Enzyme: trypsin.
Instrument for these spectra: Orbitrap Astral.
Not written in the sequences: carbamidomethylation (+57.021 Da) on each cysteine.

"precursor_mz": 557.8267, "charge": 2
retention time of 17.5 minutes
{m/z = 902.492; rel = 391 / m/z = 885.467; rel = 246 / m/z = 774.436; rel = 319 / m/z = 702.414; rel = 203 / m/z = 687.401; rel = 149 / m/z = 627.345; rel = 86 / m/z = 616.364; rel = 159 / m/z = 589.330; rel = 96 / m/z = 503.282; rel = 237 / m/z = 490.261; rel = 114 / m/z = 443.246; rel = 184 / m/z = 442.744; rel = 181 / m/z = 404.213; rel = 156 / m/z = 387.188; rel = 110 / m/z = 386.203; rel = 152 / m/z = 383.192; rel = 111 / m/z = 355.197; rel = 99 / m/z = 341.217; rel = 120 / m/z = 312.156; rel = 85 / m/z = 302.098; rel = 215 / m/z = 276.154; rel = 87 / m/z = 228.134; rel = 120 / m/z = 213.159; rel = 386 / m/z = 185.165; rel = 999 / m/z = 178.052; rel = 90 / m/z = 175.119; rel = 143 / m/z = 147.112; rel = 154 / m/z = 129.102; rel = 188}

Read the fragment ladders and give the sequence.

The precursor ion at m/z 557.8267 carries charge 2+, so its neutral mass is 1113.639 Da.

Starting from water plus a proton (19.018), the y series reads from the C-terminus:
y1 147.112: +128.094 = K
y2 276.154: +129.042 = E
y3 404.213: +128.059 = Q
y4 503.282: +99.069 = V
y5 616.364: +113.082 = L/I
y6 687.401: +71.037 = A
y7 774.436: +87.035 = S
y8 902.492: +128.056 = Q
Delta (MH+ - last y): 212.15 = a gap that could be L/I + V

Starting from a proton (1.007), the b series reads from the N-terminus:
b2 213.159: +212.152 = a gap that could be L/I + V
b3 341.217: +128.058 = Q

So far the sequence reads {212.152}QSALVQEK, with masses in place of the unread parts. Read L as L or I.

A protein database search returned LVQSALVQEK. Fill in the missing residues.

LV accounts for the 212.152 gap (calc. 212.152).
Peptide mass: 1113.639 Da (calculated).

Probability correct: 0.98
Explained peaks: y1-H2O = 129.102, y1 = 147.112, a2 = 185.165, b2 = 213.159, internal VQ = 228.134, y2 = 276.154, b3 = 341.217, y3-H2O = 386.203, y3-NH3 = 387.188, y3 = 404.213, y8-H2O²⁺ = 442.744, y8-H2O²⁺ M+1 = 443.246, y4 = 503.282, y5 = 616.364, y6 = 687.401, y7 = 774.436, y8-NH3 = 885.467, y8 = 902.492